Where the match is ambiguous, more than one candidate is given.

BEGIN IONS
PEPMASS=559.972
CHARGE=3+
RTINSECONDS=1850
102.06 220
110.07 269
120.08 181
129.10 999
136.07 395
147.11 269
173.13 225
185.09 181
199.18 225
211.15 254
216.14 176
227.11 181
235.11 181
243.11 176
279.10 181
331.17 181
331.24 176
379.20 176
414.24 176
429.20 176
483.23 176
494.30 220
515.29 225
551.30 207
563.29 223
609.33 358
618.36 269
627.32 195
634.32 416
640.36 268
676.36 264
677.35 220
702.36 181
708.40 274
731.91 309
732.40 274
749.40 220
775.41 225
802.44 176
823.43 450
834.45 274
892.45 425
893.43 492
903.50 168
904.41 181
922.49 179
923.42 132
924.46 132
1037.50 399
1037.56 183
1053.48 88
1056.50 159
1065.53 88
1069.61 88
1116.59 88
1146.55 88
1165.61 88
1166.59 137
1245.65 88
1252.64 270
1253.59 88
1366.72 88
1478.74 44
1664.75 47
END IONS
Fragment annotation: 147.11 y1+; 331.24 y3+; 494.30 y4+; 609.33 y5+; 708.40 y6+; 823.43 y7+; 922.49 y8+; 1037.50 y9+; 1165.61 y10+; 1252.64 y11+; 731.91 y13++; 775.41 y14++; 216.14 b2+; 1069.61 b10+; 129.10 y1-H2O+; 1166.59 b11-H2O+; 429.20 internal-DVDV; 136.07 imm Y
Assignment: KSPISKDVDVDYLAK [0.99]
Molecular formula: C75H124N18O25; Calculated monoisotopic mass: 1676.8985 Da; Matched intensity: 37%; Bond coverage: 12 of 14; Observed mass: 1676.894 Da

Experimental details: organism=Cyprinus carpio. Mucus solubilized in urea/thiourea/CHAPS lysis buffer, sonicated; 1D SDS-PAGE, silver staining, in-gel trypsin digestion; nano-LC on a 25 cm PepMap C18 column, TripleTOF 5600+ with IDA library runs and SWATH quantification. Conditions of this sample: material: skin mucus; treatment: non-exposed control; group: non-exposed control. The peptides result from digestion with trypsin. The instrument was TripleTOF 5600.